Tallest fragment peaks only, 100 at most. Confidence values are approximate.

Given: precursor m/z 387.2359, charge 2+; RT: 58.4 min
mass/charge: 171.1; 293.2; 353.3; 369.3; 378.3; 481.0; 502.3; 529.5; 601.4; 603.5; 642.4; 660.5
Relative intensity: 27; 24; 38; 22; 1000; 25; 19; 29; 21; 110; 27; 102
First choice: LGTSFLK[Label:13C(6)15N(2)] [0.98]
Molecular formula: C30[13C]6H60N6[15N]2O10; Error: -0.2 ppm; Share of listed intensity explained: 92%; Cleavages seen: 3 of 6; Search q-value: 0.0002; Taxon: Staphylococcus aureus; Precursor neutral mass: 772.457 Da; Order taken from the database: S4-K7
Ion assignments: 171.1: b2, 293.2: y5-H2O++, 378.3: precursor-H2O++, 502.3: y4, 601.4: b6-H2O, 603.5: y5, 642.4: y6-H2O, 660.5: y6

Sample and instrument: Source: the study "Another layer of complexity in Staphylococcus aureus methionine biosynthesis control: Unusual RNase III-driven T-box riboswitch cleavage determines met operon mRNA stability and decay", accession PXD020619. The sample derives from Staphylococcus aureus subsp. aureus str. Newman. The protein sample was treated with trypsin for digestion. For these spectra the fragmentation method was CID. Expect fragment mass errors of up to 0.5 m/z.